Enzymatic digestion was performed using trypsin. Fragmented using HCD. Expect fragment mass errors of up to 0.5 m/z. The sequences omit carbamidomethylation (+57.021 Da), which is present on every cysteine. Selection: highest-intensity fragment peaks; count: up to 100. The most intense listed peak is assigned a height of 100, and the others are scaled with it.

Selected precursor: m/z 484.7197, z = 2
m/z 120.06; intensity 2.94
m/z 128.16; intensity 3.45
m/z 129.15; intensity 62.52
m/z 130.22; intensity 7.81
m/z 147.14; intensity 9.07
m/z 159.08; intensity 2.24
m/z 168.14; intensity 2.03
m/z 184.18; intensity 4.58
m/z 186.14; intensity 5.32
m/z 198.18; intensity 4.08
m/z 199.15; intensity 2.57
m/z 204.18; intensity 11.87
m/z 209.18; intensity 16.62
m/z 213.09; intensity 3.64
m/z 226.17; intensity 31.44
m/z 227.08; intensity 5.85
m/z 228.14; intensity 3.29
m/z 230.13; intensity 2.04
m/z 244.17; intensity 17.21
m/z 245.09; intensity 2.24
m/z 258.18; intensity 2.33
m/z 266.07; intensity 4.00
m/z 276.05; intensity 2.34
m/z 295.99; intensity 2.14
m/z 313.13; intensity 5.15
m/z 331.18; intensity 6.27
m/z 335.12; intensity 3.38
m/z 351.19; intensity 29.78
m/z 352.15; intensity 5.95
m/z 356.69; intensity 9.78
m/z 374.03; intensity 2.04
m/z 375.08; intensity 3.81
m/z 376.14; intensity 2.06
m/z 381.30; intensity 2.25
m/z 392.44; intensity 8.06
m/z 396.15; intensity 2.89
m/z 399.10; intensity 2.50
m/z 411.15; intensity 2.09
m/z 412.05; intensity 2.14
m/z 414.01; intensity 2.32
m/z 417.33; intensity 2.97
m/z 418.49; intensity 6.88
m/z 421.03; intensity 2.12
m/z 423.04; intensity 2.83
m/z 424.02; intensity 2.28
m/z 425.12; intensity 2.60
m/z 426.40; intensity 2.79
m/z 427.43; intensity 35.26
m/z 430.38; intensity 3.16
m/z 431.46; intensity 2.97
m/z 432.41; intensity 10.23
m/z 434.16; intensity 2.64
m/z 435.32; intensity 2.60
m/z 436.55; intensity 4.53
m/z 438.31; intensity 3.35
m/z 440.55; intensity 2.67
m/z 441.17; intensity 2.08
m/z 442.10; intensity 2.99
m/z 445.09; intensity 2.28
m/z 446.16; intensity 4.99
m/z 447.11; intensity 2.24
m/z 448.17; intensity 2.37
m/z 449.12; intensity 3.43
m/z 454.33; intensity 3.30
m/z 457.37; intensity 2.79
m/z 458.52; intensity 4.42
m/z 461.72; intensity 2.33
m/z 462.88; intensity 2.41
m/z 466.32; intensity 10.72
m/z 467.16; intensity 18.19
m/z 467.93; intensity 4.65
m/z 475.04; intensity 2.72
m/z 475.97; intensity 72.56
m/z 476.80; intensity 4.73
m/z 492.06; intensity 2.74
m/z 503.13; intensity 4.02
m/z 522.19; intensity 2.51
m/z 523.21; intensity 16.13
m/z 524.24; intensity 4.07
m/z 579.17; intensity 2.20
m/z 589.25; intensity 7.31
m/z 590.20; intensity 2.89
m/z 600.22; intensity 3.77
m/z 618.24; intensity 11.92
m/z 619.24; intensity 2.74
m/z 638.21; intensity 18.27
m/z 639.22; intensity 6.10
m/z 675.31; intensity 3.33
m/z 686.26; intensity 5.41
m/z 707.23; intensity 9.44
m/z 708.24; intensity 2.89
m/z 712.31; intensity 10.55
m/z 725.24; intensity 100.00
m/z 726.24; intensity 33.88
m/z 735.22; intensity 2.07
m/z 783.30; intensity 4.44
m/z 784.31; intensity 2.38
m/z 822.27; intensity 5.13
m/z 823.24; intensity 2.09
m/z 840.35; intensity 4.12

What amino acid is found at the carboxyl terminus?
Lysine [K].

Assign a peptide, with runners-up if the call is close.
- DKSDGDFGK 99%

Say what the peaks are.
120.06 [F immonium], 129.15 [y1-18], 147.14 [y1], 186.14 [y2-18], 204.18 [y2], 226.17 [b2-18], 244.17 [b2], 313.13 [b3-18], 331.18 [b3], 351.19 [y3], 352.15 [y3 13C], 427.43 [y8^2], 446.16 [b4], 466.32 [y4], 475.97 [precursor-18^2], 503.13 [b5], 523.21 [y5], 524.24 [y5 13C], 600.22 [b6-18], 618.24 [b6], 619.24 [b6 13C], 638.21 [y6], 639.22 [y6 13C], 707.23 [y7-18], 725.24 [y7], 726.24 [y7 13C], 822.27 [b8], 823.24 [b8 13C]

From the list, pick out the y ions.
y1, y2, y3, y4, y5, y6, y7 and y8.

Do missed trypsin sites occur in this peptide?
It contains 1, located after K2.

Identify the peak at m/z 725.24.
The ion y7 gives the peak at m/z 725.24; it corresponds to the last 7 residues (SDGDFGK), charge 1+.

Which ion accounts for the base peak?
The signal at m/z 725.24 corresponds to y7, namely the last 7 residues (SDGDFGK), charge 1+.